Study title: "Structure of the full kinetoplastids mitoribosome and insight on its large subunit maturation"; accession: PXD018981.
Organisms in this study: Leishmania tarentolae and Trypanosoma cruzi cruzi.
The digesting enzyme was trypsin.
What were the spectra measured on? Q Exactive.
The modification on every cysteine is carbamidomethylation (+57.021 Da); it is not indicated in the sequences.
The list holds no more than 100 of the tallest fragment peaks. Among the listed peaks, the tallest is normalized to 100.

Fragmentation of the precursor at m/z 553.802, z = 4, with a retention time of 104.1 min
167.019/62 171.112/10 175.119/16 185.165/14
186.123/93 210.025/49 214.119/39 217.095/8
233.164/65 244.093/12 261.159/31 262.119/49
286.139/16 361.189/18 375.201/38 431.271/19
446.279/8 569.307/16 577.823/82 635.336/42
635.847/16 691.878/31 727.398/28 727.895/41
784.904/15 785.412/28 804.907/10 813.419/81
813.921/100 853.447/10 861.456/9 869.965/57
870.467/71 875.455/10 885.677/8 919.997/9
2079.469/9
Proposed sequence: IFNVLGDAIDQRGPVGEKQR
Estimated confidence: firm, 99%
Elemental formula: C96H158N30O30
Share of listed intensity explained: 84%
Bonds covered: 12 of 19
Protein: ATP synthase subunit beta (C3747_137g85, A0A2V2WKF5)
Location: 118-137
Taxon: Trypanosoma cruzi
Observed mass: 2211.179 Da
Residues the ladder does not order: I1-F2, Q11-R12, G13-E17, K18-Q19
Ion assignments:
m/z 171.112: int LG
m/z 175.119: y1
m/z 186.123: int NV-CO
m/z 214.119: int NV
m/z 233.164: a2
m/z 244.093: int DQ
m/z 261.159: b2
m/z 262.119: int FN
m/z 286.139: int LGD
m/z 361.189: int FNV
m/z 375.201: b3
m/z 431.271: y3
m/z 569.307: y10-NH3++
m/z 577.823: y10++
m/z 635.336: y11++
m/z 691.878: y12++
m/z 727.398: y13++
m/z 727.895: y13++ isotope
m/z 784.904: y14++
m/z 785.412: y14++ isotope
m/z 804.907: y15-NH3++
m/z 813.419: y15++
m/z 813.921: y15++ isotope
m/z 853.447: y8-NH3
m/z 861.456: y16-NH3++
m/z 869.965: y16++
m/z 870.467: y8